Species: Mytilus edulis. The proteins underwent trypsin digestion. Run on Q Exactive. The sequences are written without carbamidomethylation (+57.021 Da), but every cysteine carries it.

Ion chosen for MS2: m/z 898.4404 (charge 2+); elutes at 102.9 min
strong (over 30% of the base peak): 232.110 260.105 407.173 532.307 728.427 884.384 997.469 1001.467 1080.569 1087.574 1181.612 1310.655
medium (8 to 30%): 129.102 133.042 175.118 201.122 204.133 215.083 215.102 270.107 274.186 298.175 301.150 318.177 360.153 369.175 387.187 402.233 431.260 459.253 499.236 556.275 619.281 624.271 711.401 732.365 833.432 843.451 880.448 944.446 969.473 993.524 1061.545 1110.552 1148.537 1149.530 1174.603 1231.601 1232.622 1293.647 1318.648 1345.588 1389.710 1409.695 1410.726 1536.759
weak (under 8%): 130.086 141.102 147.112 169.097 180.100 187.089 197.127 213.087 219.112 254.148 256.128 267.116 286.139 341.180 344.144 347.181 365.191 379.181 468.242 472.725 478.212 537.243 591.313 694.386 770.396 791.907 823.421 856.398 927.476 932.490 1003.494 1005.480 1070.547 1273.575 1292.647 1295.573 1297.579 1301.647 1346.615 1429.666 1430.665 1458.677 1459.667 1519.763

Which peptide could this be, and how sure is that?
CVFASGSPFDPVTINGK - confident

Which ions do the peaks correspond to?
- 232.110: a2
- 728.427: y7
- 260.105: b2
- 1087.574: y10
- 407.173: b3
- 532.307: y5
- 318.177: y3
- 360.153: internal-PFD
- 1318.648: y13
- 129.102: y1-H2O
- 431.260: y4
- 711.401: y7-NH3
- 298.175: internal-PVT
- 843.451: y8
- 1174.603: y11
- 133.042: a1
- 301.150: y3-NH3
- 1536.759: y15
- 556.275: internal-PFDPV
- 1389.710: y14
- 204.133: y2
- 478.212: b4
- 1070.547: y10-NH3
- 379.181: a3
- 147.112: y1
- 1301.647: y13-NH3
- 130.086: y1-NH3

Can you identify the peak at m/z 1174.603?
The m/z 1174.603 peak is y11, meaning the last 11 residues (SPFDPVTINGK), charge 1+.